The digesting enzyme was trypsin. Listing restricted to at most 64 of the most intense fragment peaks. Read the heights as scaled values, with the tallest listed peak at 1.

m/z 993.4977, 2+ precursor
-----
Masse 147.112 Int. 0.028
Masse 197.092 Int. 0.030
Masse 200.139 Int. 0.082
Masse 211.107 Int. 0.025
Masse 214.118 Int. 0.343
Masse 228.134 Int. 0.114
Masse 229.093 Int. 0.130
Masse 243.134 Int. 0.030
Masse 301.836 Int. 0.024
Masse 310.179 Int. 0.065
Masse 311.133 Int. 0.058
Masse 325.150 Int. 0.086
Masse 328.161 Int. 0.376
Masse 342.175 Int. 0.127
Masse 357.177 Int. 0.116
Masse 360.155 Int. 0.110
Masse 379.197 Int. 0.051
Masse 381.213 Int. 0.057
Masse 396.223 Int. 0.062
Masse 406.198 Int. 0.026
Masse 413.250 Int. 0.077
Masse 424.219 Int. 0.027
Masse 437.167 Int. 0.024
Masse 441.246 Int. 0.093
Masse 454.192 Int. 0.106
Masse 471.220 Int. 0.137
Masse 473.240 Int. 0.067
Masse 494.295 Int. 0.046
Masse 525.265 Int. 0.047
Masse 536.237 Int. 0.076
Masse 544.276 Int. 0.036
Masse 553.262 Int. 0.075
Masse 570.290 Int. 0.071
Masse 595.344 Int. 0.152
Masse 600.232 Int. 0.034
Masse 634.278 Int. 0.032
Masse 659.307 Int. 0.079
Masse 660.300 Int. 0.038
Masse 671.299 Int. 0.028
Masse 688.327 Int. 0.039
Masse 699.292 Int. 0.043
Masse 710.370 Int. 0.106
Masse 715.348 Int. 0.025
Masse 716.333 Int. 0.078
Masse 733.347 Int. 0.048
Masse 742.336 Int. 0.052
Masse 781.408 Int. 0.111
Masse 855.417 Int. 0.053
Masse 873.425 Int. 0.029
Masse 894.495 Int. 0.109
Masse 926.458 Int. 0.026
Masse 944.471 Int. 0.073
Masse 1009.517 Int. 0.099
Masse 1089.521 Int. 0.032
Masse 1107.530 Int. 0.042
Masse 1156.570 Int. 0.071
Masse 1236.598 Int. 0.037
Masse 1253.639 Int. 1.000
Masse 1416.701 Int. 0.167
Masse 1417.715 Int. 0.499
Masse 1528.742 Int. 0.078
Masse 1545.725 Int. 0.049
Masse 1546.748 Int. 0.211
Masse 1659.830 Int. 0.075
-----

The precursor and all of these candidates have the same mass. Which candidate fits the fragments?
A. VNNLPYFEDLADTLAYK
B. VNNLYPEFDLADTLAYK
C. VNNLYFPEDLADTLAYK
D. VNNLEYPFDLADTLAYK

Candidate D.

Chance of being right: 99%
Peaks accounted for: 1253.639 (y11), 328.161 (b3), 214.118 (b2), 1416.701 (y12), 595.344 (y5), 471.220 (int(NNLE)), 229.093 (int(NN)), 342.175 (int(NNL)), 357.177 (int(NLE)), 228.134 (int(NL)), 781.408 (y7), 360.155 (int(PFD)), 894.495 (y8), 710.370 (y6), 1009.517 (y9), 441.246 (b4), 200.139 (int(NL-CO)), 659.307 (int(PFDLAD)), 716.333 (b6-NH3), 413.250 (a4), 553.262 (b5-NH3), 570.290 (b5), 473.240 (int(PFDL)), 310.179 (y2), 311.133 (b3-NH3), 381.213 (y3), 1545.725 (y13), 733.347 (b6), 494.295 (y4), 1236.598 (y11-NH3), 544.276 (int(PFDLA)), 243.134 (int(LE)), 197.092 (b2-NH3), 147.112 (y1), 424.219 (b4-NH3), 406.198 (int(LEY)), 715.348 (b6-H2O)